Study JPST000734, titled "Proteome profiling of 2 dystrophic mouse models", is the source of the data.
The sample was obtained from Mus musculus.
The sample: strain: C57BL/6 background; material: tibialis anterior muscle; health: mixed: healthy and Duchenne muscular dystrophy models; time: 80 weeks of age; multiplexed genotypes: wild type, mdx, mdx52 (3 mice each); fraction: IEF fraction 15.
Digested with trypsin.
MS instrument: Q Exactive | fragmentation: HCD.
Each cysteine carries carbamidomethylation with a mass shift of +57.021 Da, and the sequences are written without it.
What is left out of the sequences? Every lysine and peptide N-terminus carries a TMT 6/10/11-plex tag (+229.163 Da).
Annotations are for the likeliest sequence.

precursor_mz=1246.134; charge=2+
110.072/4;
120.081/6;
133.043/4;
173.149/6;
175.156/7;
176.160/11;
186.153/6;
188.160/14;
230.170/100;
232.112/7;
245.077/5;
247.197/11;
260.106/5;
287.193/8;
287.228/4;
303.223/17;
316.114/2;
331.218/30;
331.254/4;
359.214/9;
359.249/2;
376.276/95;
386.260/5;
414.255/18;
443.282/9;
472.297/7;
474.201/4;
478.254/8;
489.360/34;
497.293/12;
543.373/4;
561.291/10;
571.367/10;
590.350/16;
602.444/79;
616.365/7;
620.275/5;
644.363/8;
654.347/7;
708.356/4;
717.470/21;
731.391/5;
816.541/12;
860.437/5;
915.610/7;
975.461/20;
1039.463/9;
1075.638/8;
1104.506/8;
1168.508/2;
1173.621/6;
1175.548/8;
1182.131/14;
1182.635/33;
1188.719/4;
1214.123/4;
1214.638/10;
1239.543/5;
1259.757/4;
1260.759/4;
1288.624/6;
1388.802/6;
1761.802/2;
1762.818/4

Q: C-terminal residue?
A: K, lysine.

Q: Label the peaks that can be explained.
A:
120.08 immonium F
133.04 immonium C(cam)
230.17 tag ion
232.11 int(CV-CO)
245.08 int(ED)
260.11 int(CV)
303.22 a1
316.11 int(DEA)
331.22 b1
359.25 y1-NH3
376.28 y1
414.26 b2-CH4SO
474.20 int(EALC)
478.25 b2
489.36 y2
561.29 b3-CH4SO
602.44 y3
708.36 b4-CH4SO
717.47 y4
816.54 y5
915.61 y6
1039.46 b7-CH4SO
1075.64 y7
1168.51 b8-CH4SO
1188.72 y8
1239.54 b9-CH4SO
1259.76 y9
1260.76 y9 M+1
1388.80 y10

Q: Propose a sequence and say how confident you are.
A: TM[Oxidation]M[Oxidation]FSEDEALCVVDLLK - very strong

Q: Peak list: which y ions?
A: y1, y2, y3, y4, y5, y6, y7, y8, y9 and y10.

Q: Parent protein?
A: Kinectin (Ktn1, Q61595), residues 296 to 312.

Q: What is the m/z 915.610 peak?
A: At m/z 915.610: y6, corresponding to the last 6 residues (VVDLLK), charge 1+.

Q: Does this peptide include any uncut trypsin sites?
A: None present.